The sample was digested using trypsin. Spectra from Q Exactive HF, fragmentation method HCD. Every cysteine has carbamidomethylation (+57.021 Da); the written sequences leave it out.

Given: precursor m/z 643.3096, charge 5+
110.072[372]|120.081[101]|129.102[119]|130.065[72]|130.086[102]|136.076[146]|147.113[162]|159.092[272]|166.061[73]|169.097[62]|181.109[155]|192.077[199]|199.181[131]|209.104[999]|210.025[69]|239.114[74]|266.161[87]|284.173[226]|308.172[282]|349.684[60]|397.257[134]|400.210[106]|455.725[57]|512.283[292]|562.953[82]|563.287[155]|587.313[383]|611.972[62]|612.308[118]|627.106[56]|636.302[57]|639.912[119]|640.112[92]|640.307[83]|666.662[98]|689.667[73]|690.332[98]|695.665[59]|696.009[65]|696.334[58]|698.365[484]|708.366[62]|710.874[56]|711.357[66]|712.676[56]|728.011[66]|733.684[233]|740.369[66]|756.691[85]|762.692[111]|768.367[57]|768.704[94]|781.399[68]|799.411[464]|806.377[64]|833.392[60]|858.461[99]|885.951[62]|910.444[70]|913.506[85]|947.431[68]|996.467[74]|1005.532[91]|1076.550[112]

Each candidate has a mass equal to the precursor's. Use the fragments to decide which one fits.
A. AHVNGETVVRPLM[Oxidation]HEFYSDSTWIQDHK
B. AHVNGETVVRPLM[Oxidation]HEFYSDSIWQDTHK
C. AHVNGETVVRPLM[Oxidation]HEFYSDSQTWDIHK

The answer is C.

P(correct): 0.99
Fragment annotation: immonium H at 110.072 | immonium F at 120.081 | y1-H2O at 129.102 | y1-NH3 at 130.086 | immonium Y at 136.076 | y1 at 147.113 | immonium W at 159.092 | a2 at 181.109 | b2 at 209.104 | y2-H2O at 266.161 | y2 at 284.173 | b3 at 308.172 | y5++ at 349.684 | y3 at 397.257 | y6++ at 400.210 | y7-NH3++ at 455.725 | y4 at 512.283 | b15+++ at 562.953 | b15+++ isotope at 563.287 | b16+++ at 611.972 | b16+++ isotope at 612.308 | prec-NH3^5 at 639.912 | prec-NH3^5 isotope at 640.112 | prec-NH3^5 2nd isotope at 640.307 | y5 at 698.365 | b13++ at 710.874 | b19+++ at 733.684 | b20+++ at 762.692 | y6-H2O at 781.399 | y6 at 799.411 | y7-NH3 at 910.444